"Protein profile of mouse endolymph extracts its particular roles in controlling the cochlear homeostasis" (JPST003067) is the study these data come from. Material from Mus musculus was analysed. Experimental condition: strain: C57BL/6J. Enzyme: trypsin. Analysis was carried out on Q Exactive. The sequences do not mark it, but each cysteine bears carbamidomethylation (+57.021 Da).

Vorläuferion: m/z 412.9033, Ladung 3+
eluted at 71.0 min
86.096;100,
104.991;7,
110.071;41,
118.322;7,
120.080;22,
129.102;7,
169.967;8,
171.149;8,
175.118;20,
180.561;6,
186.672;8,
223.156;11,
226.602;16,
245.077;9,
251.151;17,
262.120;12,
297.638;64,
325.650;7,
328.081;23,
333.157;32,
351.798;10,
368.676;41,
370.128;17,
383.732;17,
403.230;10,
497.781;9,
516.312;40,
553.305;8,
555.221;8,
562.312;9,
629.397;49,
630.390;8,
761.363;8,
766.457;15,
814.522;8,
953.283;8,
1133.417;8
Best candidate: IEDLHLLVER
Posterior probability: 0.99
Other contenders: none
Mods: none | Chemical formula: C55H93N15O17 | Backbone bonds with an ion: 7 of 9 | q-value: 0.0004 | From protein: Autotaxin (Enpp2, Q9R1E6) | Neutral mass: 1235.688 Da | Residues whose order the peaks leave open: D3-L4, V8-E9
Explained peaks: Imm-L/I 86.096, Imm-H 110.071, y1+ 175.118, int. LH-CO 223.156, int. ED 245.077, int. LH 251.151, y6++ 383.732, y3+ 403.230, y8++ 497.781, y4+ 516.312, y9-H2O++ 553.305, y9++ 562.312, y5+ 629.397, y6+ 766.457